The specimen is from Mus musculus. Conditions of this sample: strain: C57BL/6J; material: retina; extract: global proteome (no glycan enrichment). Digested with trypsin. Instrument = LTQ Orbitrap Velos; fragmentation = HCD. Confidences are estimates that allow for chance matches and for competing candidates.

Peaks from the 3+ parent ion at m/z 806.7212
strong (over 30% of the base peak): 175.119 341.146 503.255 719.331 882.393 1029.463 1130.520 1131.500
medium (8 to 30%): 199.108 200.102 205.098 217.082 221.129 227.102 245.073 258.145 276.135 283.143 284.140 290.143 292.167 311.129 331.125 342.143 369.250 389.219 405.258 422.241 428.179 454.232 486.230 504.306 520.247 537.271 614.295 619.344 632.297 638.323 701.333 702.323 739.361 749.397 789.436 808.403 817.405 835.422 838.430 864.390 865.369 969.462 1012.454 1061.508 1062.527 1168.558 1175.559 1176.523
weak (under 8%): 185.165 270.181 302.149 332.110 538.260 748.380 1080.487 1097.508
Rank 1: YKLVDESPENLTFYSENVDR (prob. 0.99)
PTMs: none
Elemental formula: C107H160N26O38
Monoisotopic mass: 2417.1387 Da
Share of listed intensity explained: 65%
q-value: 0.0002
Peak labels:
- y1, 175.119
- y2, 290.143
- y3, 389.219
- y4, 503.255
- y5, 632.297
- y6, 719.331
- y7, 882.393
- y8, 1029.463
- y9, 1130.520
- b2, 292.167
- b5, 619.344
- b6, 748.380
- b7, 835.422
- b9, 1061.508
- b10, 1175.559
- y4-NH3, 486.230
- y5-H2O, 614.295
- y6-H2O, 701.333
- y7-H2O, 864.390
- y7-NH3, 865.369
- y8-NH3, 1012.454
- b7-H2O, 817.405
- int(PE-CO), 199.108
- int(ES), 217.082
- int(PE), 227.102
- int(SEN), 331.125
- int(DES), 332.110
- int(PEN), 341.146
- int(SPEN), 428.179
- int(PENL), 454.232